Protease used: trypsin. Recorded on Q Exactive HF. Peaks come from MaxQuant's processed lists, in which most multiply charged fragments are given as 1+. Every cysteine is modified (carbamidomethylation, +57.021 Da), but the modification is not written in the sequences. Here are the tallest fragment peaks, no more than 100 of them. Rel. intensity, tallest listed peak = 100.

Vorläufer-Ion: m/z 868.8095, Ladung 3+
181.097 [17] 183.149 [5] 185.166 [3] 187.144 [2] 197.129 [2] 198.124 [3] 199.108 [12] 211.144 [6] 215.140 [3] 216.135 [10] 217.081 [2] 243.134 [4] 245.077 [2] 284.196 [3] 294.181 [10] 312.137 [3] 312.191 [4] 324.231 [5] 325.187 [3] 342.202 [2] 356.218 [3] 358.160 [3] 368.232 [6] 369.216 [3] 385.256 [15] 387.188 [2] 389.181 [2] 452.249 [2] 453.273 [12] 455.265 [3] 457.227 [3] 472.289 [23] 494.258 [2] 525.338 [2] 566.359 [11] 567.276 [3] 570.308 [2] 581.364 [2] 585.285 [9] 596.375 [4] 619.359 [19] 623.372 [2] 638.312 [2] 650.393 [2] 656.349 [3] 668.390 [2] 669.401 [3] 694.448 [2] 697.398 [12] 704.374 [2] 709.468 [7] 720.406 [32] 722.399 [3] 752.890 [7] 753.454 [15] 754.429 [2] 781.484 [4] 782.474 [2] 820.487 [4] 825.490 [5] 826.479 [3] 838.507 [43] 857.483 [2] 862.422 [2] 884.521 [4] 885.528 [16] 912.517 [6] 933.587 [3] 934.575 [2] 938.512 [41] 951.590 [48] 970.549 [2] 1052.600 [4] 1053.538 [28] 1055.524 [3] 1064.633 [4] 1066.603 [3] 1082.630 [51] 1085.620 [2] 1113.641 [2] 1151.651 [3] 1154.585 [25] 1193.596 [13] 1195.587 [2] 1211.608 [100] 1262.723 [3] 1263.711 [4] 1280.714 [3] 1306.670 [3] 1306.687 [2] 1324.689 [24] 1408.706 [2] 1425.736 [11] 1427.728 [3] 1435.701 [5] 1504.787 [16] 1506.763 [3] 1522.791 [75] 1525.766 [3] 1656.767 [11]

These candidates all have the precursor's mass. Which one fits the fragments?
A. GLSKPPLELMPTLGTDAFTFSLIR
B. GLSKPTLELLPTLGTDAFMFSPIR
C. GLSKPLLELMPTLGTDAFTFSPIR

It's C: GLSKPLLELMPTLGTDAFTFSPIR. Matched b and y ions by option: 1 for A, 4 for B and 16 for C.

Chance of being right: 0.99
Fragment assignments: 181.097 int PT-H2O; 183.149 int PL-CO; 187.144 int TL-CO; 197.129 int TL-H2O; 198.124 int SK-H2O; 199.108 int PT; 211.144 int PL; 215.140 int TL; 216.135 int SK; 217.081 int TD; 243.134 int LE; 294.181 int PTL-H2O; 312.191 int PTL; 324.231 int PLL; 356.218 int LLE; 368.232 b4-H2O; 369.216 b4-NH3; 385.256 y3; 387.188 int LGTD; 453.273 int PLLE; 455.265 y4-NH3; 472.289 y4; 566.359 int PLLEL; 585.285 int PTLGTD; 596.375 b6; 619.359 y5; 697.398 int PLLELM; 704.374 y13-H2O 2+; 709.468 b7; 720.406 y6; 752.890 y14-H2O 2+; 820.487 b8-H2O; 838.507 b8; 933.587 b9-H2O; 938.512 y8; 951.590 b9; 1053.538 y9; 1082.630 b10; 1154.585 y10; 1193.596 y11-H2O; 1211.608 y11; 1262.723 b12-H2O; 1263.711 b12-NH3; 1306.687 y12-H2O; 1324.689 y12; 1408.706 y13-NH3; 1425.736 y13; 1504.787 y14-H2O; 1522.791 y14